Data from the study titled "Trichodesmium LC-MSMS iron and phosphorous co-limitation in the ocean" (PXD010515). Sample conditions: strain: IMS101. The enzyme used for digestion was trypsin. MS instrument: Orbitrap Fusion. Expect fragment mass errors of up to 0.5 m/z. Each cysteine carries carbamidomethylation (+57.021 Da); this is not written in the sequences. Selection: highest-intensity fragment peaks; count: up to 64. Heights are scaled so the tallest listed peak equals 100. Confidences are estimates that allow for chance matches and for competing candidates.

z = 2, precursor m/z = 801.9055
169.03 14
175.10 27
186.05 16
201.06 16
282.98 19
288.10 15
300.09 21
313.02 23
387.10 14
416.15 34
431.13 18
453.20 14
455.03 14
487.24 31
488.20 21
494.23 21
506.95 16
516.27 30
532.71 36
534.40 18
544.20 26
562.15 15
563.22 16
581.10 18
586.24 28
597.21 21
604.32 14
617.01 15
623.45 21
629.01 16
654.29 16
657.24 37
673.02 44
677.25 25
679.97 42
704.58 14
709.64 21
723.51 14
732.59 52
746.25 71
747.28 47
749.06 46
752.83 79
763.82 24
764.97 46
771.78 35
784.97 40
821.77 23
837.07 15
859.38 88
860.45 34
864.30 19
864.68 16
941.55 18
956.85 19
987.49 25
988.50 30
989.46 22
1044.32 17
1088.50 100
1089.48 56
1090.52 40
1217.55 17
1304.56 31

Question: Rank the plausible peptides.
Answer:
- GQNSQTQLCVAAGIR [99%]

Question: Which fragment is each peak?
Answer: 169.03: b2-NH3, 175.10: y1, 186.05: b2, 282.98: b3-NH3, 288.10: y2, 300.09: b3, 387.10: b4, 416.15: y4, 487.24: y5, 494.23: y9 2+, 586.24: y6, 746.25: y7, 859.38: y8, 860.45: y8 iso1, 987.49: y9, 1088.50: y10, 1089.48: y10 iso1

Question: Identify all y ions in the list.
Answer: y1, y2, y4, y5, y6, y7, y8, y9 and y10.